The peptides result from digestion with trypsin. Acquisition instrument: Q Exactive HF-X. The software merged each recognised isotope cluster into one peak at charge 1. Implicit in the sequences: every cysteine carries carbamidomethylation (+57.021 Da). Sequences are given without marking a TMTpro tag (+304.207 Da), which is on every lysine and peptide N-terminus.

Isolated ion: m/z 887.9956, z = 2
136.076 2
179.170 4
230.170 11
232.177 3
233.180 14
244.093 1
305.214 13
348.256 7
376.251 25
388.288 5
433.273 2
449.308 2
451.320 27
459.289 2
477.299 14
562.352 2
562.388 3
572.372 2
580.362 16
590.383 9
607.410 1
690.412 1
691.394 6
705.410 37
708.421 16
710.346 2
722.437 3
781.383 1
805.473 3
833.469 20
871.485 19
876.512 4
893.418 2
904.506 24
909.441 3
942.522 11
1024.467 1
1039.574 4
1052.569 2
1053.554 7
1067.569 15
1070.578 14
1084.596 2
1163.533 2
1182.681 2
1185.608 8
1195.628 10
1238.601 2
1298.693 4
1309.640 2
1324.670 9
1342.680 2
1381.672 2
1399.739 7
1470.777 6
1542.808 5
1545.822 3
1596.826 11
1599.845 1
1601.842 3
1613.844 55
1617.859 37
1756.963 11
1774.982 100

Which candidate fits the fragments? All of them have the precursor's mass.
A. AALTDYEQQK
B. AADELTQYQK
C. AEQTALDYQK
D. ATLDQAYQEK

The peptide is ATLDQAYQEK (D). The b and y ion matches total 4 for A, 4 for B, 4 for C and 18 for D.

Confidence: near certain, 99%
Fragment assignments: 1774.98 -> p; 705.41 -> b4; 451.32 -> y1; 376.25 -> b1; 904.51 -> b6; 833.47 -> b5; 871.49 -> y4; 580.36 -> y2; 708.42 -> y3; 1067.57 -> b7; 1070.58 -> y6; 477.30 -> b2; 305.21 -> tag ion; 942.52 -> y5; 1195.63 -> b8; 1324.67 -> b9; 590.38 -> b3; 1185.61 -> y7; 1399.74 -> y9; 1053.55 -> y6-NH3; 348.26 -> a1; 691.39 -> y3-NH3; 1298.69 -> y8; 1039.57 -> a7; 876.51 -> a6; 562.39 -> a3; 805.47 -> a5; 562.35 -> y2-H2O; 449.31 -> a2; 572.37 -> b3-H2O; 136.08 -> imm(Y); 1052.57 -> y6-H2O; 459.29 -> b2-H2O; 244.09 -> int(DQ); 690.41 -> y3-H2O